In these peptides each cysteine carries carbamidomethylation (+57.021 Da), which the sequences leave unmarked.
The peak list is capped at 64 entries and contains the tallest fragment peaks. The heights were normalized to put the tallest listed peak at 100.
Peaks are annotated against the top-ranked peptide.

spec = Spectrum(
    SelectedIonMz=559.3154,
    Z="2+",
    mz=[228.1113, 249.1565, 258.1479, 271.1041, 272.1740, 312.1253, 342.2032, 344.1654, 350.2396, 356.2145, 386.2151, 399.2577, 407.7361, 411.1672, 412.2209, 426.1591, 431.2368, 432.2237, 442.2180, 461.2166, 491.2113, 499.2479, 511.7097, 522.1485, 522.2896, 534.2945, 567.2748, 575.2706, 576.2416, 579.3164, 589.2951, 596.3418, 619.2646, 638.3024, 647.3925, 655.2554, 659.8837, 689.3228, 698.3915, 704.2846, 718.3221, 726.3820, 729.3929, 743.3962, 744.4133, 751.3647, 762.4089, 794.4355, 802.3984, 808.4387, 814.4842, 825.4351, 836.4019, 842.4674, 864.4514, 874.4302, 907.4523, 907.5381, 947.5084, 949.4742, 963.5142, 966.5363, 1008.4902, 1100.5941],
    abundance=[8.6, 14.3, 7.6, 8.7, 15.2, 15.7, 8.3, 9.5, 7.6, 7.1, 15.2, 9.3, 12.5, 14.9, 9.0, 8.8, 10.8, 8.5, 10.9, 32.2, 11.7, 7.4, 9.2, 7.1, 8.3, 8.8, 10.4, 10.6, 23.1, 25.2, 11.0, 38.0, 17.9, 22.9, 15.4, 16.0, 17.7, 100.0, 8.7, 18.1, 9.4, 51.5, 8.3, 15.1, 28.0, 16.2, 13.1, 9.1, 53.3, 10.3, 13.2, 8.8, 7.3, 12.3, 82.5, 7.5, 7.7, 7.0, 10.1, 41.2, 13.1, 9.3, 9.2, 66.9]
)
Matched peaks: y4 = 522.2896 | y6 = 751.3647 | y7 = 864.4514 | y8 = 963.5142 | b5 = 596.3418 | b6 = 743.3962 | b7 = 842.4674 | y2-H2O = 258.1479 | b3-NH3 = 350.2396 | b5-NH3 = 579.3164 | b6-NH3 = 726.3820 | b7-NH3 = 825.4351 | a7 = 814.4842 | internal-DFVE = 491.2113
First choice: [Delta:H(2)C(2)]-KVINDFVEK - 0.70

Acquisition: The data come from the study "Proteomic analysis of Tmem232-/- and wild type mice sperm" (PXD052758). This one is from Mus musculus. Experimental condition: material: sperm from caudal epididymis; time: 8 weeks old; multiplexed genotypes: Tmem232 knockout and wild type. Digest: trypsin. The mass spectrometer used for acquisition was timsTOF Pro. These are deconvoluted peaks, so an ion of higher charge, the precursor included, can appear at its 1+ m/z.